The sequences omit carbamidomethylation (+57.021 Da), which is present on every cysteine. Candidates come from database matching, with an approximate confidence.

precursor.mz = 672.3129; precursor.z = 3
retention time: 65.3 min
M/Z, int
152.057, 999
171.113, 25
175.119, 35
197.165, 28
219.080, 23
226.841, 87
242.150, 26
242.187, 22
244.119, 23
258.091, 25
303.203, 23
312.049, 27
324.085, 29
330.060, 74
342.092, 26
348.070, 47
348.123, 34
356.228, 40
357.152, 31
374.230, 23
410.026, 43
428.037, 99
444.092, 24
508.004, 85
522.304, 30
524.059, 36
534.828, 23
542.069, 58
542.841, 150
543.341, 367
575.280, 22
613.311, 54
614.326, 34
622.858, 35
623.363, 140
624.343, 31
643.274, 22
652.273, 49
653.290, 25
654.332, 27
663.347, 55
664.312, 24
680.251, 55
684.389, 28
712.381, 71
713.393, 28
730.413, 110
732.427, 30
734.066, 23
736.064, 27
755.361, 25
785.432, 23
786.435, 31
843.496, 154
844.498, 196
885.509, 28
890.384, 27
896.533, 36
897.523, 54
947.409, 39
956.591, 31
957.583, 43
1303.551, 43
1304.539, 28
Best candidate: KAGVPCVPGSDGPLGDDMDK
Probability: 90%
Also possible: nothing close
Mods: only the fixed ones | Elemental formula: C83H135N23O31S2 | Monoisotopic mass: 2013.9136 Da | Cleavages seen: 6 of 19 | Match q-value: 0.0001 | From protein: Biotin carboxylase (accC, Q8X9B6) | Location: 125-144
What each peak is:
m/z 712.381: b7
m/z 680.251: y6
m/z 613.311: b6
m/z 652.273: y13^2
m/z 1303.551: y13
m/z 356.228: b4
m/z 947.409: y9
m/z 890.384: y8
m/z 643.274: y13-18^2

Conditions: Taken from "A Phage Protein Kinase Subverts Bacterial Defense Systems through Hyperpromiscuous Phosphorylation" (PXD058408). Organism(s): Escherichia coli. The study asks how the T7 phage kinase (T7K, gene 0.7) counteracts bacterial defences, using phosphoproteomics of E. coli infected with wild-type T7 and kinase mutants, other phages, or carrying defence systems. The design includes uninfected controls, kinase knockout and catalytic-dead T7 mutants, time courses, and three biological replicates per infection state. Protease used: trypsin. Fragmentation by HCD.